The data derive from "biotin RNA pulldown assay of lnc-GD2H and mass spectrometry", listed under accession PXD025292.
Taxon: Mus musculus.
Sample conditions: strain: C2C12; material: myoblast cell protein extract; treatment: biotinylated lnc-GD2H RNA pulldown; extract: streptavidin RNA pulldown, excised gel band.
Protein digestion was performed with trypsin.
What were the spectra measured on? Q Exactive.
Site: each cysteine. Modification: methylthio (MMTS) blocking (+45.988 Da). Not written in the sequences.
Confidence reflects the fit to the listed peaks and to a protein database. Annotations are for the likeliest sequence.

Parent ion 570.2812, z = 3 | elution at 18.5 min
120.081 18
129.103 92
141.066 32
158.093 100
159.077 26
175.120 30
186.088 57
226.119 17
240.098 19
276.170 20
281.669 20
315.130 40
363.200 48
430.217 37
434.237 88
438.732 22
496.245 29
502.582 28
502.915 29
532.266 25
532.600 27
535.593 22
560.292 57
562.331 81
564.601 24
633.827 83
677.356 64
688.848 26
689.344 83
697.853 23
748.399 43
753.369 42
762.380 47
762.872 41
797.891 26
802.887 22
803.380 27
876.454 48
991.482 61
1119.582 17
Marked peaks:
mz,ion
120.081,Imm-F
141.066,AS-18 internal
158.093,a_2
159.077,AS internal
175.120,y_1
186.088,b_2
276.170,y_2
281.669,y_5^2
315.130,b_3
363.200,y_3
430.217,y_8-17^2
434.237,y_4
438.732,y_8^2
496.245,y_9^2
532.266,y_14^3
532.600,y_14^3 13C
560.292,y_10^2
562.331,y_5
564.601,prec-17^3
633.827,y_11^2
677.356,y_6
688.848,y_12-18^2
689.344,y_12-17^2
697.853,y_12^2
748.399,y_7
753.369,y_13-18^2
762.380,y_13^2
797.891,y_14^2
876.454,y_8
991.482,y_9
1119.582,y_10
Possible peptides:
* NAEQFKDQADKASTR: 0.99
Modifications: none | Chemical formula: C70H113N23O27 | Theoretical neutral mass: 1707.8176 Da | Error: +2.4 ppm | Share of listed intensity explained: 82% | Protein: Myosin-9 (Myh9, Q8VDD5) | Position in protein: 1857-1871 | Precursor neutral mass: 1707.822 Da | Residues the ladder does not order: none